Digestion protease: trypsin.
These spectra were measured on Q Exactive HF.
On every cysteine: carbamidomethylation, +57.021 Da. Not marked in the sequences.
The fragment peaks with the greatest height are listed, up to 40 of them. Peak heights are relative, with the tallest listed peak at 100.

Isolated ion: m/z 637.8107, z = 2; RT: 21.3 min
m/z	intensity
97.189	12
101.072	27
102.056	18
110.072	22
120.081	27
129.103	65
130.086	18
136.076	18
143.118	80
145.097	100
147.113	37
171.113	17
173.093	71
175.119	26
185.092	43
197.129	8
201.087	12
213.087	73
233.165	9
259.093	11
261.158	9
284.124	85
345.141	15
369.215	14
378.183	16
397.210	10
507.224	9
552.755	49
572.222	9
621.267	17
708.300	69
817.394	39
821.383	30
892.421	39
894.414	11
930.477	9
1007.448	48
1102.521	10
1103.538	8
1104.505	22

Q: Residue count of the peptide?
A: The peptide has 12 residues.

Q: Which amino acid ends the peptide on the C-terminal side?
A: Lysine, written K.

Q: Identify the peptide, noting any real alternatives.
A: AVPDALSNECAK
Confidence in the match: 99%

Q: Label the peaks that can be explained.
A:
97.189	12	?
101.072	27	?
102.056	18	immonium E
110.072	22	?
120.081	27	?
129.103	65	y1-H2O+
130.086	18	y1-NH3+
136.076	18	?
143.118	80	a2+
145.097	100	?
147.113	37	y1+
171.113	17	b2+
173.093	71	?
175.119	26	?
185.092	43	?
197.129	8	?
201.087	12	?
213.087	73	?
233.165	9	?
259.093	11	?
261.158	9	?
284.124	85	internal PDA
345.141	15	?
369.215	14	?
378.183	16	y3+
397.210	10	internal PDAL
507.224	9	y4+
552.755	49	y10++
572.222	9	?
621.267	17	y5+
708.300	69	y6+
817.394	39	?
821.383	30	y7+
892.421	39	y8+
894.414	11	?
930.477	9	?
1007.448	48	y9+
1102.521	10	?
1103.538	8	?
1104.505	22	y10+